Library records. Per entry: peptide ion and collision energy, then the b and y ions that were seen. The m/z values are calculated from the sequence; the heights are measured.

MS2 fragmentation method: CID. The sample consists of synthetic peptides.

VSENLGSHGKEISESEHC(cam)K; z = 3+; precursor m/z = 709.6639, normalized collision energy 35
307.143	11	y2
430.193	6	b4
438.679	6	y7²⁺
444.202	14	y3
495.221	8	y8²⁺
505.257	6	b10²⁺
543.277	11	b5
559.743	6	y9²⁺
569.778	22	b11²⁺
573.245	6	y4
623.790	81	y10²⁺
626.320	36	b12²⁺
652.301	28	y11²⁺
660.277	22	y5
669.836	14	b13²⁺
687.331	6	b7
720.830	6	y12²⁺
734.357	8	b14²⁺
764.346	14	y13²⁺
777.873	6	b15²⁺
789.320	19	y6
792.857	100	y14²⁺
824.390	8	b8
842.395	11	b16²⁺
849.399	36	y15²⁺
876.352	50	y7
906.421	44	y16²⁺
910.924	33	b17²⁺
970.942	53	y17²⁺
989.436	14	y8
990.939	14	b18²⁺
1009.506	6	b10
1014.458	47	y18²⁺
1118.478	8	y9

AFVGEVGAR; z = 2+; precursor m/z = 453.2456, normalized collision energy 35
175.119	2	y1
219.113	52	b2
246.156	5	y2
303.178	21	y3
318.181	34	b3
344.193	31	y7²⁺
375.203	5	b4
402.246	17	y4
417.727	5	y8²⁺
504.245	11	b5
531.289	11	y5
588.310	95	y6
603.314	15	b6
660.335	4	b7
687.378	100	y7
731.372	3	b8

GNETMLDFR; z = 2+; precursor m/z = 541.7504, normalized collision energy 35
172.072	7	b2
175.119	4	y1
301.114	13	b3
322.187	44	y2
402.162	12	b4
437.214	44	y3
456.218	6	y7²⁺
513.240	2	y8²⁺
533.202	100	b5
550.298	49	y4
646.286	18	b6
681.339	44	y5
761.313	12	b7
782.387	46	y6
908.382	4	b8
911.429	18	y7

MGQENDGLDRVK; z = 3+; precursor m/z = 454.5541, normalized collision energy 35
189.069	3	b2
201.645	2	y3²⁺
315.700	1	y5²⁺
317.128	2	b3
344.211	16	y6²⁺
401.725	2	y7²⁺
402.282	4	y3
446.170	4	b4
458.746	1	y8²⁺
517.309	4	y4
523.267	23	y9²⁺
558.741	2	b10²⁺
560.213	3	b5
587.297	20	y10²⁺
608.275	5	b11²⁺
615.807	100	y11²⁺
675.240	3	b6
687.415	3	y6